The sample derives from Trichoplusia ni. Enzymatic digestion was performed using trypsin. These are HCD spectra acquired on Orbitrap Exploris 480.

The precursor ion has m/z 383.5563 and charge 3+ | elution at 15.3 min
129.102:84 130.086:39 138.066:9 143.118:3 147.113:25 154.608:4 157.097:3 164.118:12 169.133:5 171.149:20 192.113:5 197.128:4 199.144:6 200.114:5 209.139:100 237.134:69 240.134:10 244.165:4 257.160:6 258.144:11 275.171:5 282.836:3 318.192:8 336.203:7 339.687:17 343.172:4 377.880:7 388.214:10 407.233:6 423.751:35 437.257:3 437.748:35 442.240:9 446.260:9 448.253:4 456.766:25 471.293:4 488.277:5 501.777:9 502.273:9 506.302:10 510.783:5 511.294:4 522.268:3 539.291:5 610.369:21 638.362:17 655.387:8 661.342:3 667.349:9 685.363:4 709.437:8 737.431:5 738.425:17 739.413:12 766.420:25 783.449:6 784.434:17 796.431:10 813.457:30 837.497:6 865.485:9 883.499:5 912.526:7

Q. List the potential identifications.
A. HVVGERPVQK (almost certain, 99%)

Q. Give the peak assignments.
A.
- 129.102: y1-H2O
- 130.086: y1-NH3
- 147.113: y1
- 157.097: int(VG)
- 169.133: int(PV-CO)
- 171.149: int(VV-CO)
- 197.128: int(PV)
- 199.144: int(VV)
- 209.139: a2
- 237.134: b2
- 257.160: y2-H2O
- 258.144: y2-NH3
- 275.171: y2
- 318.192: b3-H2O
- 336.203: b3
- 339.687: b6(2+)
- 343.172: int(GER)
- 377.880: prec-NH3(3+)
- 388.214: b7(2+)
- 407.233: y7(2+)
- 437.748: b8(2+)
- 442.240: int(VGER)
- 448.253: y8-NH3(2+)
- 456.766: y8(2+)
- 471.293: y4
- 501.777: b9(2+)
- 506.302: y9(2+)
- 522.268: b5
- 610.369: y5-NH3
- 661.342: b6-NH3
- 738.425: y6-H2O
- 739.413: y6-NH3
- 796.431: y7-NH3
- 813.457: y7
- 912.526: y8

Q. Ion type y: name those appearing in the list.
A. y1, y2, y4, y7, y8 and y9.

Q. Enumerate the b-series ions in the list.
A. b2, b3, b5, b6, b7, b8 and b9.